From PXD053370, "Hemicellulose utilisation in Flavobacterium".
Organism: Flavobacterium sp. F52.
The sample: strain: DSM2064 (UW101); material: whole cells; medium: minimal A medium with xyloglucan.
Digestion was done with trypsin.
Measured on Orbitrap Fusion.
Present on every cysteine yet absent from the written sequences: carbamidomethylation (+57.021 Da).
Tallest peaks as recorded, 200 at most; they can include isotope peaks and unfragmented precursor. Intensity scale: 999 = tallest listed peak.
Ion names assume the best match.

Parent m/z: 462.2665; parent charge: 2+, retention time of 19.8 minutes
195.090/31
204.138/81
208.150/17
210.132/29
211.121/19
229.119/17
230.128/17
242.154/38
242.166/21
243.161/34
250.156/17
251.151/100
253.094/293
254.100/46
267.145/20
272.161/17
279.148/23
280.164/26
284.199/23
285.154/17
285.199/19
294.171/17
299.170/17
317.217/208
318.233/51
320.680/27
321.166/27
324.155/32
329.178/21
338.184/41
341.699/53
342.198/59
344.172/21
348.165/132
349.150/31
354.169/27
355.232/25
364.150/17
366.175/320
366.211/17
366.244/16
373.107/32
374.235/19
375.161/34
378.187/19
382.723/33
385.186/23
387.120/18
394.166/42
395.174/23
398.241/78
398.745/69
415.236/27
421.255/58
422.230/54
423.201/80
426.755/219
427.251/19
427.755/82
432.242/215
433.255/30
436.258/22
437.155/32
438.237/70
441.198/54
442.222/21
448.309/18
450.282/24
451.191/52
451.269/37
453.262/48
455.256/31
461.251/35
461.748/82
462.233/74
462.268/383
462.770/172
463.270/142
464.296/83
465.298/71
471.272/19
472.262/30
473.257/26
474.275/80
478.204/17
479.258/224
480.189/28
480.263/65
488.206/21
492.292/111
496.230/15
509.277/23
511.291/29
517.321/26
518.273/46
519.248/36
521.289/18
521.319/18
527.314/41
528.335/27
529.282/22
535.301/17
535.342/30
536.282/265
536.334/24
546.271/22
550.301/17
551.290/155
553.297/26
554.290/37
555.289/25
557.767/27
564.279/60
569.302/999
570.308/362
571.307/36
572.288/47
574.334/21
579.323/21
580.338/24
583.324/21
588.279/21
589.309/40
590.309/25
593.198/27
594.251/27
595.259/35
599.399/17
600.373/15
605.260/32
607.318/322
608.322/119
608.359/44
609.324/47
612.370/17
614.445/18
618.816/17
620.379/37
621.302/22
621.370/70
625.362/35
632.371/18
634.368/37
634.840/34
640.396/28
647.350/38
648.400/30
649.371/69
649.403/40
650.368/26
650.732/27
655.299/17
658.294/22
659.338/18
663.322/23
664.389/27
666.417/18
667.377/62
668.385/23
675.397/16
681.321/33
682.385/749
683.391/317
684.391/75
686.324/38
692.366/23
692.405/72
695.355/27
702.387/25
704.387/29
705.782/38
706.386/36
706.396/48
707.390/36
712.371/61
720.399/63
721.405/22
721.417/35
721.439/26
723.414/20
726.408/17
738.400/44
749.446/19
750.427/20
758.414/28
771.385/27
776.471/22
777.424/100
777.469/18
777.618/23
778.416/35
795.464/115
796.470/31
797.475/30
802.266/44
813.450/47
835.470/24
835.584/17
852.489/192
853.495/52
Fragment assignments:
204.138,y2
317.217,y3
432.242,y4
569.302,y5
285.154,y5++
682.385,y6
341.699,y6++
795.464,y7
398.241,y7++
852.489,y8
426.755,y8++
242.154,b3
355.232,b4
492.292,b5
607.318,b6
720.399,b7
777.424,b8
551.290,y5-H2O
664.389,y6-H2O
835.470,y8-NH3
474.275,b5-H2O
589.309,b6-H2O
702.387,b7-H2O
464.296,a5
579.323,a6
692.405,a7
453.262,precursor-H2O++
462.268,precursor++
229.119,DI internal
251.151,LH internal
253.094,HD internal
284.199,GLL internal
366.175,LHD internal
421.255,GLLH internal
479.258,LLHD internal
254.100,HD internal iso1
398.745,y7++ iso1
462.770,precursor++ iso1
463.270,precursor++ iso2
480.263,LLHD internal iso1
570.308,y5 iso1
571.307,y5 iso2
590.309,b6-H2O iso1
608.322,b6 iso1
609.324,b6 iso2
683.391,y6 iso1
684.391,y6 iso2
721.405,b7 iso1
796.470,y7 iso1
797.475,y7 iso2
853.495,y8 iso1
Call: AGLLHDIGK
Match confidence: 99%
Modifications: none
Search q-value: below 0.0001
Precursor neutral mass: 922.518 Da